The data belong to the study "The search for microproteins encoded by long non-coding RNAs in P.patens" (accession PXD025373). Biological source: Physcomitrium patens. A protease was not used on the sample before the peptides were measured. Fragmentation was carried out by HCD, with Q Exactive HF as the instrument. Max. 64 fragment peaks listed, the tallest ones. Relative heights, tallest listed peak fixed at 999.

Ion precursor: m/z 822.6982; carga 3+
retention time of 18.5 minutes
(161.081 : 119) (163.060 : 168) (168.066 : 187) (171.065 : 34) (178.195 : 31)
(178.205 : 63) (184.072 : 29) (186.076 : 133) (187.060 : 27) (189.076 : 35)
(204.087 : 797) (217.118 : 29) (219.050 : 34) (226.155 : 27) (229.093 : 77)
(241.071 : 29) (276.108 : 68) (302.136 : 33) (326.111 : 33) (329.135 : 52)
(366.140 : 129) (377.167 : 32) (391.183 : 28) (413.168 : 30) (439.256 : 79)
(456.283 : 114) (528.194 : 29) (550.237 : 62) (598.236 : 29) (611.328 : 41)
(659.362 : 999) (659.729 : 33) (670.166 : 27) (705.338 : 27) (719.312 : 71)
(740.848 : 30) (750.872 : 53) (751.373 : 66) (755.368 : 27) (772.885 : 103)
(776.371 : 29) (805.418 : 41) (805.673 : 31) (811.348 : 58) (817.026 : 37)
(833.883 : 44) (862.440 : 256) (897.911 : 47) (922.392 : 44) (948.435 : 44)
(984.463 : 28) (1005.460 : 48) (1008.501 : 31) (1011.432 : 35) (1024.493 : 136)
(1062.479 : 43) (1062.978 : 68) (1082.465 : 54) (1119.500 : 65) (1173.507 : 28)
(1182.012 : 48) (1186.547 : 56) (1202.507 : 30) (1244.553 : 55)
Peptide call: NNNNNTQDAAAQKAEETKASTMD [high, 90%]
Molecular formula: C95H156N32O43S; Monoisotopic mass: 2465.0725 Da; Share of listed intensity explained: 13%; Cleavages seen: 11 of 22; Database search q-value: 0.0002; Protein's organism: Physcomitrium patens; Residues whose order the peaks leave open: A11-K13, E15-D23
Marked peaks:
1011.432,y9+
1082.465,y10+
705.338,y13++
740.848,y14++
776.371,y15++
833.883,y16++
897.911,y17++
948.435,y18++
1005.460,y19++
1062.479,y20++
1119.500,y21++
229.093,b2+
326.111,b3-NH3+
817.026,precursor-NH3+++
1062.978,y20++ isotope